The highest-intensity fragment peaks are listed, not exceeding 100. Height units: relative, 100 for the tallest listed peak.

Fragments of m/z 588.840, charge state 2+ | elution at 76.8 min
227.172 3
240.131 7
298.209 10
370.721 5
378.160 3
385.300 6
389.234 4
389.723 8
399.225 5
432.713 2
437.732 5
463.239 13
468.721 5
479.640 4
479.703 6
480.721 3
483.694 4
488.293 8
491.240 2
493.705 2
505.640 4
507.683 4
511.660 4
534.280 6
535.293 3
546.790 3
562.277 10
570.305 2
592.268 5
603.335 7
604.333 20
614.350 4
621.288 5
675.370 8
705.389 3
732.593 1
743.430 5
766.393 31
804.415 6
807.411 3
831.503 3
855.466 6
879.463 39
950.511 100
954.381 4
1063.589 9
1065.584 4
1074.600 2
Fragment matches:
227.17	b2
298.21	b3
378.16	internal-YDV
389.23	y3
488.29	y4
603.34	y5
766.39	y6
879.46	y7
950.51	y8
1063.59	y9
Sequence: LLALYDVLEK
Probability correct: 99%
Monoisotopic mass: 1175.6802 Da | Matched intensity: 53% | Bond coverage: 7 of 9 | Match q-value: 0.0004 | Precursor neutral mass: 1175.665 Da

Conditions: Digestion protease: trypsin. Spectra were acquired on timsTOF Pro.